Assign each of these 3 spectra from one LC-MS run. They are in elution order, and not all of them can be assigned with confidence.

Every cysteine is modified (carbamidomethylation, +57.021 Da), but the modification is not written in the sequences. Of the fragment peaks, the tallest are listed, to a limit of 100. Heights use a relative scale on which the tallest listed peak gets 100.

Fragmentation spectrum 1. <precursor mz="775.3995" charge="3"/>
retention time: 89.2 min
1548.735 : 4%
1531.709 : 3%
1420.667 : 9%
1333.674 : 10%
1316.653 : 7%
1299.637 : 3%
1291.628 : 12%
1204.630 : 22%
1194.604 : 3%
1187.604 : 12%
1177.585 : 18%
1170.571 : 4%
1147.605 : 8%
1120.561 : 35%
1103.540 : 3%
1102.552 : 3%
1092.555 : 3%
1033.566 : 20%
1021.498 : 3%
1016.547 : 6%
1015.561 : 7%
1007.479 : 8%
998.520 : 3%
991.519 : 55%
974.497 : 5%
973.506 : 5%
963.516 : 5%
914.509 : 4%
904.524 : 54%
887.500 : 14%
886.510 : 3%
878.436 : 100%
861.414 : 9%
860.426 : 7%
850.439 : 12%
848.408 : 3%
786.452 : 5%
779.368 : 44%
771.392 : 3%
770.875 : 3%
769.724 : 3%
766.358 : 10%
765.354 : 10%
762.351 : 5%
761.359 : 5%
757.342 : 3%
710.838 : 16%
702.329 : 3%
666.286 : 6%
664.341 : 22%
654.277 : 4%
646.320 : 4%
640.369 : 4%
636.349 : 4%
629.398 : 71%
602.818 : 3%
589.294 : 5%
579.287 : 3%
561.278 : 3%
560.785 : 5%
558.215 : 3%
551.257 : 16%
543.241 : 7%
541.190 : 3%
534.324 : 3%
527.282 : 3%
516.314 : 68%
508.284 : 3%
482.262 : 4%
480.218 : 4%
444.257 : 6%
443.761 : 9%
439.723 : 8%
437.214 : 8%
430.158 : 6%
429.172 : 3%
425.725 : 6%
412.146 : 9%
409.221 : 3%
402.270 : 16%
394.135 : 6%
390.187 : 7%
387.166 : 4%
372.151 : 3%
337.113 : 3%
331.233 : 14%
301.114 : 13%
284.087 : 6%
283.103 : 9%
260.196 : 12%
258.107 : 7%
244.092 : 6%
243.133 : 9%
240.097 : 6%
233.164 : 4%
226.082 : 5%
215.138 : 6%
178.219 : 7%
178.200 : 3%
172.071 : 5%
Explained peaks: -
Likeliest peptide: not identified

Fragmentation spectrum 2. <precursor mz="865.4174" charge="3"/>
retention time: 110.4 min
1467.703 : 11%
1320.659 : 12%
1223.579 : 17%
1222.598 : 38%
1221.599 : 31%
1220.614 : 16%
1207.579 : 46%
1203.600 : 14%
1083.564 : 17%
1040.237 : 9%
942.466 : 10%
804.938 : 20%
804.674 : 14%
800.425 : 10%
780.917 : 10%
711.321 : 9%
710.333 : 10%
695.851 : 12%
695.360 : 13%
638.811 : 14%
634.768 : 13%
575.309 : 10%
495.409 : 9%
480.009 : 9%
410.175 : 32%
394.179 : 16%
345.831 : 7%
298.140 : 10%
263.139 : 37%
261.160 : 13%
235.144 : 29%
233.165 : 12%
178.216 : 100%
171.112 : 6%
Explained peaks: -
Likeliest peptide: unknown

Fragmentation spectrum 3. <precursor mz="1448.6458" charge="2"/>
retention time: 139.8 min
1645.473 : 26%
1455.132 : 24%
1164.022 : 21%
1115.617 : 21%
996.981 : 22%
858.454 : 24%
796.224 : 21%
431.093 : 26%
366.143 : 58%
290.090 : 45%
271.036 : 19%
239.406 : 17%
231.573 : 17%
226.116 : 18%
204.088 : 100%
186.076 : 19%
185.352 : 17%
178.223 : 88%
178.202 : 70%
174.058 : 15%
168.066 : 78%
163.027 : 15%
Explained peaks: -
Likeliest peptide: no reliable match

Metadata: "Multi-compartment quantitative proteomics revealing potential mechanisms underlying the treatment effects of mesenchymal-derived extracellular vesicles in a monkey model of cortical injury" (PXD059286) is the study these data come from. The analysed material came from Macaca mulatta. Enzyme used for proteolysis: trypsin. The fragmentation method was HCD, and the measurements were made on Orbitrap Fusion Lumos.